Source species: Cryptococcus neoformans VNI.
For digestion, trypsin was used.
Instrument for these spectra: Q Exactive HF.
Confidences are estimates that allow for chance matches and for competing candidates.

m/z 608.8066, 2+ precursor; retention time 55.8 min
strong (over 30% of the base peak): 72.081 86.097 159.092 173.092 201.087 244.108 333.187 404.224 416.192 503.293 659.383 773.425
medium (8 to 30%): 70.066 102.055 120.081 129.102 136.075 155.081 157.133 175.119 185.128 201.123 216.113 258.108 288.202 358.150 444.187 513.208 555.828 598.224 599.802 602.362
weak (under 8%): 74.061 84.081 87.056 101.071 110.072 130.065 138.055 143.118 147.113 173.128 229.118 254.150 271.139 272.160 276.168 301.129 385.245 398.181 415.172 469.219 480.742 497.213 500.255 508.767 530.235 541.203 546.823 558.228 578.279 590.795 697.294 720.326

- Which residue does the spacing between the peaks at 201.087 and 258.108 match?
  For a gap of 57.021, the match is glycine (G), with residue mass 57.021.

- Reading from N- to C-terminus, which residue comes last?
  That is arginine (R).

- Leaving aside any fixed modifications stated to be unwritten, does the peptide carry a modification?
  The answer is no.

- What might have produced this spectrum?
  AEGWNGVVAGTR
Reliability: confident, 99%

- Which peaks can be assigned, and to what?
  175.12: y1
276.17: y2
333.19: y3
404.22: y4
503.29: y5
602.36: y6
659.38: y7
773.43: y8
508.77: y10++
201.09: b2
258.11: b3
444.19: b4
558.23: b5
500.26: y10-NH3++
541.20: b5-NH3
598.22: b6-NH3
697.29: b7-NH3
173.09: a2
416.19: a4
530.24: a5
599.80: precursor-H2O++
216.11: int(GW-CO)
244.11: int(GW)
271.14: int(NGV)
301.13: int(WN)
358.15: int(GWN)
415.17: int(GWNG)
72.08: V immonium
74.06: T immonium
87.06: N immonium
102.06: E immonium
159.09: W immonium

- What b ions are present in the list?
  b2, b3, b4 and b5.

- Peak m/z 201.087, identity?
  m/z 201.087 is labelled b2, which refers to the first 2 residues (AE), charge 1+.

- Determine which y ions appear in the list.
  y1, y2, y3, y4, y5, y6, y7, y8 and y10.